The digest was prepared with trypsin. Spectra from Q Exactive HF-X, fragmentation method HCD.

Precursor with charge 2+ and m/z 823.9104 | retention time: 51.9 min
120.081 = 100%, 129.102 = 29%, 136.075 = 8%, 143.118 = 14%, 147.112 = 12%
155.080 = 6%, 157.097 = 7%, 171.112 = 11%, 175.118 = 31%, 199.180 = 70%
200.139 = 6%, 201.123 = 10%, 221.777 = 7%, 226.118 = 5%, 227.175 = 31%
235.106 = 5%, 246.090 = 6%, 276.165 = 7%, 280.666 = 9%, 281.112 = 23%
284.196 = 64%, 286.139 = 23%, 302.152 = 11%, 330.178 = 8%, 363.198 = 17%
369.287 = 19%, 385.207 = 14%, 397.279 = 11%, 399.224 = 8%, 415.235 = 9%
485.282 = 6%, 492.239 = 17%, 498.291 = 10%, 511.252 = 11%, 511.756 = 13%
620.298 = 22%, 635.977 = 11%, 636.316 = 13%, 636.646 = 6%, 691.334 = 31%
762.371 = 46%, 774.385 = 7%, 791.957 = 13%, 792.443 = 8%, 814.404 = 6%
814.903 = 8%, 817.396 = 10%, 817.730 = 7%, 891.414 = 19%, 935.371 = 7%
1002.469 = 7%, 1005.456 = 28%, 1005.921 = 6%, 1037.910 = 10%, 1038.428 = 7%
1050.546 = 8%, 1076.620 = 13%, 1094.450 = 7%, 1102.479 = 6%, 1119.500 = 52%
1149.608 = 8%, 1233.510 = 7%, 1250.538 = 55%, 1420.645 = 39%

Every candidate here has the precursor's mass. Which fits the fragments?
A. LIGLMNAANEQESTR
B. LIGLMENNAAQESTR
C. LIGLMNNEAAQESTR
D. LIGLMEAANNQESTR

C. b and y ion matches: 12 for A, 13 for B, 15 for C and 11 for D.

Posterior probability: 99%
Annotated peaks:
a2	199.180
b3	284.196
y11	1250.538
y10	1119.500
y7	762.371
y13	1420.645
y1	175.118
b2	227.175
y6	691.334
y9	1005.456
y5	620.298
y8	891.414
a4	369.287
y3	363.198
y4	492.239
internal IG-CO	143.118
b4	397.279
internal GLM	302.152
internal IG	171.112
internal IGLM	415.235
precursor-H2O^2+	814.903
y11-NH3	1233.510
y2	276.165
internal MN	246.090
y10-NH3	1102.479